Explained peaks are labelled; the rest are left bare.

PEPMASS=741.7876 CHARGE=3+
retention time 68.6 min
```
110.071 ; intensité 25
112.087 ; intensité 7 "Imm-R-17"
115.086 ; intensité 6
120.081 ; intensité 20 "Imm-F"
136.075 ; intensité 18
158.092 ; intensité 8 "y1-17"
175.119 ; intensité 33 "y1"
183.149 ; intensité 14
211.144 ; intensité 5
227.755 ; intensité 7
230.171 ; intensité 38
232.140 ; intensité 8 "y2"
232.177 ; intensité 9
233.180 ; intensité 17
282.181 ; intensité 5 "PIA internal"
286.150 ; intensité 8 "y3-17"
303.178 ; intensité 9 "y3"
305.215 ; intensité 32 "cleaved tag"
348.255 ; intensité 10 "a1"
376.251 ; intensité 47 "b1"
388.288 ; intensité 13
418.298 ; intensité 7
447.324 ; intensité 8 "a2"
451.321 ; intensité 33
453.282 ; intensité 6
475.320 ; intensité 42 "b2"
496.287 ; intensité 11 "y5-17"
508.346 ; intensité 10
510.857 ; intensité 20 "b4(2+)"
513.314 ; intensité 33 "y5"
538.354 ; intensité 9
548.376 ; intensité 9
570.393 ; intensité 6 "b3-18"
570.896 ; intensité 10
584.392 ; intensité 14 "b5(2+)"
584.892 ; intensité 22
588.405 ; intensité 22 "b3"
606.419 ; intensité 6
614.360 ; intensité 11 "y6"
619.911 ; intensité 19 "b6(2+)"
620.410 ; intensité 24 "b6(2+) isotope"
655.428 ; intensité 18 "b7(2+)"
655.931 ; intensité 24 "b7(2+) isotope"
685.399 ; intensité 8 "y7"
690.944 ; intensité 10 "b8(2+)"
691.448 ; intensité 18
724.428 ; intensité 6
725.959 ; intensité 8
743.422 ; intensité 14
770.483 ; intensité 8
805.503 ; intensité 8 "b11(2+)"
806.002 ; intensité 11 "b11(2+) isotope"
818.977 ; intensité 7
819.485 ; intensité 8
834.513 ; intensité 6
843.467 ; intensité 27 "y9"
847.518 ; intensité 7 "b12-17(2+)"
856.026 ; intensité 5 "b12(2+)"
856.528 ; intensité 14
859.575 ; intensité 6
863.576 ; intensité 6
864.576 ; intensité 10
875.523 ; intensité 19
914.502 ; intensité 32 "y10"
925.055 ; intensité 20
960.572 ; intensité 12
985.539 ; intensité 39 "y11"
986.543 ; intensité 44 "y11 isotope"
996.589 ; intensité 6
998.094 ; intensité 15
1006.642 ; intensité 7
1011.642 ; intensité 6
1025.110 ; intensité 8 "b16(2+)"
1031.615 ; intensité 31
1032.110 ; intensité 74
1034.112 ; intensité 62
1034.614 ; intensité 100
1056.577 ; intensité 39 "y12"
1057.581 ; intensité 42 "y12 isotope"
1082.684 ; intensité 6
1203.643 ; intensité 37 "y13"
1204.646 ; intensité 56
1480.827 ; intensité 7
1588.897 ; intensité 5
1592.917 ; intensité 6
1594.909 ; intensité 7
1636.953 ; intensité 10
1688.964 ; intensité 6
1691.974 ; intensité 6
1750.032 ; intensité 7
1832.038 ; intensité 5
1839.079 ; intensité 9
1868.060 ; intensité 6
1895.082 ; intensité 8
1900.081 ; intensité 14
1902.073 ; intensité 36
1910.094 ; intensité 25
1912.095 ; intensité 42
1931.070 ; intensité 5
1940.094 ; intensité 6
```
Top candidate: [TMTpro]-AVLK[TMTpro]FAAATGATPIAGR
Estimated confidence: confident
Mods: a TMTpro tag on the N-terminus and a TMTpro tag on K4
Formula: C89[13C]14H173N23[15N]4O26
Monoisotopic mass: 2222.3396 Da
Explained intensity: 43%
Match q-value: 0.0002
Order not fixed by the main ion series: T9-G10, P13-I14

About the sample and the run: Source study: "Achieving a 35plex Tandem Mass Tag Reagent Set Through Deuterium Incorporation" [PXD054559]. Material from Homo sapiens was analysed. Experimental condition: material: cells. enzyme=trypsin. The method of fragmentation was HCD.